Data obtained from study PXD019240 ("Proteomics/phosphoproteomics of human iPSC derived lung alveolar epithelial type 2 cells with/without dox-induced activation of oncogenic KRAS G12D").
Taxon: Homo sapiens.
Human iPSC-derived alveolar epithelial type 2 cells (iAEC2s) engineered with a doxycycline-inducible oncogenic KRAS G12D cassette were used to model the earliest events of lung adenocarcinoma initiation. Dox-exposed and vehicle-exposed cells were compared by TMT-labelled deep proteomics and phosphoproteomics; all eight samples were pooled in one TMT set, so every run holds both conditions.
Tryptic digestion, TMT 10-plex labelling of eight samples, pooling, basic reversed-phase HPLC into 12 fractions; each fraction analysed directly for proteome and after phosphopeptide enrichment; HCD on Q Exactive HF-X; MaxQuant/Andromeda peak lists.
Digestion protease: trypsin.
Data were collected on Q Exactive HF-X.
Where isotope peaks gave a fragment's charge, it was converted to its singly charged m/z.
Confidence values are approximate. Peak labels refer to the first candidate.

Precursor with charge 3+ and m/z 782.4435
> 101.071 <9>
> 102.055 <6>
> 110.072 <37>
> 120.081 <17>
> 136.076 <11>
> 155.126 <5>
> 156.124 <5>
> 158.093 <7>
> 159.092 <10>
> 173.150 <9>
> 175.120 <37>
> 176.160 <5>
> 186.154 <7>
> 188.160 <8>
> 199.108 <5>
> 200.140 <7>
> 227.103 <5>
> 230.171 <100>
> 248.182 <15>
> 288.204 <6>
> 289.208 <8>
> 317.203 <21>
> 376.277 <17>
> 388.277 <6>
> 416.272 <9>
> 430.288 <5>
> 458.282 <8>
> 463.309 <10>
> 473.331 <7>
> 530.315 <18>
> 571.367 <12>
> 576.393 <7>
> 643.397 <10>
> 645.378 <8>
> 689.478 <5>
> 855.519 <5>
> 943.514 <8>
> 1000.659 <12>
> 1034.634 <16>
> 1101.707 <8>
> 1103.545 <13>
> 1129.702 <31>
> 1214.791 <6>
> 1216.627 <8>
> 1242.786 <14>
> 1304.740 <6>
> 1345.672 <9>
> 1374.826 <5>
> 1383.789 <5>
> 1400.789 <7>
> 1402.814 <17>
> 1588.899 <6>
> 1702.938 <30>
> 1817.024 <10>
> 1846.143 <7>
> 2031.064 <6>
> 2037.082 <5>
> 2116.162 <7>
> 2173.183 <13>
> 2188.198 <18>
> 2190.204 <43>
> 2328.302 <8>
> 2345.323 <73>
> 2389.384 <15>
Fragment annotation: {"175.12": "y1", "288.20": "y2", "943.51": "y7", "1103.55": "y8", "1216.63": "y9", "1345.67": "y10", "317.20": "b1", "416.27": "b2", "530.32": "b3", "643.40": "b4", "1000.66": "b5", "1129.70": "b6", "1242.79": "b7", "1402.81": "b8", "1588.90": "b9", "1702.94": "b10", "158.09": "y1-17", "289.21": "a1", "388.28": "a2", "1101.71": "a6", "1214.79": "a7", "1374.83": "a8", "2345.32": "precursor", "101.07": "Imm-Q", "102.06": "Imm-E", "159.09": "Imm-W", "230.17": "tag ion"}
Proposed peptide: [TMT6plex]-SVNIK[TMT6plex]EIC[Carbamidomethyl]WNLQNIR
Certainty: very strong
Molecular formula: C98[13C]8H175N27[15N]2O28S
Calculated monoisotopic mass: 2344.3091 Da
Precursor mass error: -0.2 ppm
Bond coverage: 12 of 14
Protein: Serrate RNA effector molecule homolog (SRRT, Q9BXP5)
Residues: 472-486
Organism: Homo sapiens
Precursor neutral mass: 2344.309 Da